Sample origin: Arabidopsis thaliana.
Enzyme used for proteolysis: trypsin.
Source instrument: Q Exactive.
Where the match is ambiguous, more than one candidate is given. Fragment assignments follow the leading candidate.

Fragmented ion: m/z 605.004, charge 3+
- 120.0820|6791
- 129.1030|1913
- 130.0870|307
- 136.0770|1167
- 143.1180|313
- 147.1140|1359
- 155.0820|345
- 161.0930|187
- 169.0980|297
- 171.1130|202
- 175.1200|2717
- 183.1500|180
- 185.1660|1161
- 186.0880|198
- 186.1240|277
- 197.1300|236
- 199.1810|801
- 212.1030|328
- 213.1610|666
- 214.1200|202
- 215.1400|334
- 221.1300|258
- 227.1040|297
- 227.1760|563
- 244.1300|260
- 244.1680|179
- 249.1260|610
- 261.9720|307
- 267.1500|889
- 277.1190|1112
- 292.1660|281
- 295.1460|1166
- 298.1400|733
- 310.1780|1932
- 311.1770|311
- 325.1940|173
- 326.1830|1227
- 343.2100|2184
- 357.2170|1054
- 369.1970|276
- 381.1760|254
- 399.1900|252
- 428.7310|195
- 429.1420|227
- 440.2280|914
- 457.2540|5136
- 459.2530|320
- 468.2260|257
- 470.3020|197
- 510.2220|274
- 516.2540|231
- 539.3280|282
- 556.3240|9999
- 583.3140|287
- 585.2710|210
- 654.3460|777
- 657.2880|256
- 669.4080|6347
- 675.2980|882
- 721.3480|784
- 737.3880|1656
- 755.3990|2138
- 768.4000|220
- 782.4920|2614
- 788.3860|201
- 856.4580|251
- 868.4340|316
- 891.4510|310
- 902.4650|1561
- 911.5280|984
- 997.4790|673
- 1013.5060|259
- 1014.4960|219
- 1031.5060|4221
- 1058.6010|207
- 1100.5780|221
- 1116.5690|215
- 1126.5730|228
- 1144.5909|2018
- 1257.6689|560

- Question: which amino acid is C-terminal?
  Arginine (R).

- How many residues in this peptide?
  Residue count: 16.

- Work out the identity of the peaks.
  175.1200 y1 +R
343.2100 y3 +PA
457.2540 y4 +N
556.3240 y5 +V
669.4080 y6 +L
782.4920 y7 +I
911.5280 y8 +E
1058.6010 y9 +F
357.2170 b3 +KVE
583.3140 b5 +PE
654.3460 b6 +A
755.3990 b7 +T
902.4650 b8 +F
1031.5060 b9 +E
516.2540 b9(2+)
1144.5909 b10 +I
1257.6689 b11 +L
326.1830 y3-NH3
440.2280 y4-NH3
737.3880 b7-H2O
369.1970 b7-H2O(2+)
1013.5060 b9-H2O
1014.4960 b9-NH3
1126.5730 b10-H2O
169.0980 int. PA
185.1660 int. LV-CO
186.1240 int. VN-CO
199.1810 int. IL-CO
212.1030 int. NP
213.1610 int. LV
214.1200 int. VN
221.1300 int. TF-CO
227.1040 int. EP
227.1760 int. IL
249.1260 int. TF
277.1190 int. FE
298.1400 int. PEA
399.1900 int. PEAT
675.2980 int. PEATFE
120.0820 Imm-F

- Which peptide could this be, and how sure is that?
  KVEPEATFEILVNPAR
Estimated confidence: firm, 99%

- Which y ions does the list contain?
  y1, y3, y4, y5, y6, y7, y8 and y9.

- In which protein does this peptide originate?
  26S proteasome non-ATPase regulatory subunit 1 homolog B (RPN2B, Q9MAT0), residues 897 to 912 (other genes whose proteins hold it: 2).

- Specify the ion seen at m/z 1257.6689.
  What appears at m/z 1257.6689 is b11, namely the first 11 residues (KVEPEATFEIL), charge 1+.

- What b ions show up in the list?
  b3, b5, b6, b7, b8, b9, b10 and b11.